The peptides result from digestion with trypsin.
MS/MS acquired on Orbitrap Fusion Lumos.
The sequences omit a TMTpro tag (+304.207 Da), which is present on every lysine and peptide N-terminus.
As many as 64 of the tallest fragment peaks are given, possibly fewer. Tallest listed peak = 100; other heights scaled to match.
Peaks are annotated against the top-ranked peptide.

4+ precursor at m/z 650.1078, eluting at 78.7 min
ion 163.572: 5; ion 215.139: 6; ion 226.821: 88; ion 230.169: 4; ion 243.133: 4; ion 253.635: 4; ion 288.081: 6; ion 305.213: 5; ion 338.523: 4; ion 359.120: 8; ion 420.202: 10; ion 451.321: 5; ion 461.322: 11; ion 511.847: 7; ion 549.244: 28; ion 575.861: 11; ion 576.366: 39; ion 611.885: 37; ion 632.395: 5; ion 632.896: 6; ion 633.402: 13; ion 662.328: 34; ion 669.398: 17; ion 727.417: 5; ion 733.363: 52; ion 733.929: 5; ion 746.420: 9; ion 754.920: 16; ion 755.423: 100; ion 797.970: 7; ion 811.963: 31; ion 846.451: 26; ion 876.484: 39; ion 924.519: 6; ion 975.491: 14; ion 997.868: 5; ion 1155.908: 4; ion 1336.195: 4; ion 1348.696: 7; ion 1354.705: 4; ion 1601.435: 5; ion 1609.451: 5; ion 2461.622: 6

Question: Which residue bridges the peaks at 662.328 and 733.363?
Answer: Observed 71.035, residue mass 71.037, matched to alanine (A).

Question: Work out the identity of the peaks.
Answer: 215.139 [internal LT]; 243.133 [internal IE]; 288.081 [internal N[Deamidated]GD]; 305.213 [cleaved tag]; 359.120 [internal AN[Deamidated]GD]; 420.202 [y3]; 461.322 [b3++]; 511.847 [b4++]; 549.244 [y4]; 576.366 [b5++]; 611.885 [b6++]; 662.328 [y5]; 669.398 [b7++]; 733.363 [y6]; 746.420 [b9-H2O++]; 755.423 [b9++]; 811.963 [b10++]; 846.451 [y7]; 876.484 [b11++]; 924.519 [b12-NH3++]; 975.491 [y8]

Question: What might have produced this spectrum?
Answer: KALTEAN[Deamidated]GDIELAIENMR
Probability correct: 99%

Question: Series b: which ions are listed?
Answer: b3, b4, b5, b6, b7, b9, b10 and b11.

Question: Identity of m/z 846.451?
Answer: m/z 846.451: y7, the last 7 residues (LAIENMR), charge 1+.

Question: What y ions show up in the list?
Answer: y3, y4, y5, y6, y7 and y8.